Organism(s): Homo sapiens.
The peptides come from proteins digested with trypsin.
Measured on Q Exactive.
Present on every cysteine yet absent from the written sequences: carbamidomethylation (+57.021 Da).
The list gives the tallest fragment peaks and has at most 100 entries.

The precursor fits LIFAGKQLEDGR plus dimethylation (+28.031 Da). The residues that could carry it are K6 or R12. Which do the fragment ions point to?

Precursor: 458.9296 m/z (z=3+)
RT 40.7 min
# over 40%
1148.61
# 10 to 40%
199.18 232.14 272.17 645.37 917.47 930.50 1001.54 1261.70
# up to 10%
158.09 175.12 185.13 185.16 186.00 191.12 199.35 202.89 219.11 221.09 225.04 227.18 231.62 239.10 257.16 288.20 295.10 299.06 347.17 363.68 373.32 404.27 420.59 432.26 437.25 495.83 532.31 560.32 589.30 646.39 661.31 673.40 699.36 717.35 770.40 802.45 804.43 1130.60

Evidence: y1 at 175.12, y2 at 232.14 and y6 at 717.35. Fits K6. Does not fit R12. The site of modification is K6; the peptide is LIFAGK[Dimethyl]QLEDGR.

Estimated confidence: 90%
Ions assigned: y1-NH3 158.09; y1 175.12; FA-CO internal 191.12; a2 199.18; FA internal 219.11; b2 227.18; y2 232.14; y3 347.17; FAGK[Dimethyl] internal 432.26; y7++ 437.25; y5 589.30; y6 717.35; y8 930.50; y9 1001.54; y10-H2O 1130.60; y10 1148.61; y11 1261.70